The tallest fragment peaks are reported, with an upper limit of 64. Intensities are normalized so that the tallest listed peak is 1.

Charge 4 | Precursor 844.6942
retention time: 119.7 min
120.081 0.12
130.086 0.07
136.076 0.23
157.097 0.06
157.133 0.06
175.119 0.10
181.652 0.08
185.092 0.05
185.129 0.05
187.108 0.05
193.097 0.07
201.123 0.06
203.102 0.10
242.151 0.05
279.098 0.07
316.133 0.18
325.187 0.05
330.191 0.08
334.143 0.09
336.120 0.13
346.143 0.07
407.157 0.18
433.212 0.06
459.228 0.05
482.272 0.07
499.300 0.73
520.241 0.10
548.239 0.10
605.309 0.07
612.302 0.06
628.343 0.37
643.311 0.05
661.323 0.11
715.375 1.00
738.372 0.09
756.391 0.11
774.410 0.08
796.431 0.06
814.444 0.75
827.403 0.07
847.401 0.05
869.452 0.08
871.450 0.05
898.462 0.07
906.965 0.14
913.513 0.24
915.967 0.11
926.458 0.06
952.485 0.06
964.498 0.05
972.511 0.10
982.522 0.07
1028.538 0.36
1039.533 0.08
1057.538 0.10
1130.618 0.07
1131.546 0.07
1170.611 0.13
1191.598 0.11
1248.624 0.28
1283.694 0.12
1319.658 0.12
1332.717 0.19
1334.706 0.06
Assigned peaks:
y1	175.119
y5	499.300
y6	628.343
y7	715.375
y8	814.444
y9	913.513
y10	1028.538
y11	1191.598
y12	1248.624
y13	1319.658
b2	203.102
b3	334.143
b4	433.212
b5	548.239
b6	661.323
b7	774.410
b12	1332.717
b18 2+	915.967
b19 2+	972.511
y5-NH3	482.272
y8-H2O	796.431
b2-H2O	185.092
b3-H2O	316.133
b6-H2O	643.311
b7-H2O	756.391
b17-H2O 2+	871.450
b18-H2O 2+	906.965
a5	520.241
int(GV)	157.097
int(AI-CO)	157.133
int(AI)	185.129
int(VS)	187.108
int(LS)	201.123
int(IAG)	242.151
int(YD)	279.098
int(PAGV)	325.187
int(GYD)	336.120
int(MVD)	346.143
int(AGYD)	407.157
int(MVDI)	459.228
immonium Y	136.076
Assignment: TTMVDILSTLTRPDAGSAIIAGYDVVSEPAGVR, probability 99%
Chemical formula: C146H243N39O50S | Precursor mass error: +2.5 ppm | Matched intensity: 80%

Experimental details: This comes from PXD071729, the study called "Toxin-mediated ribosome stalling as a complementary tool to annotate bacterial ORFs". The material is from Mycobacterium tuberculosis H37Rv. Proteins were subjected to digestion with trypsin. Which instrument? Orbitrap Eclipse.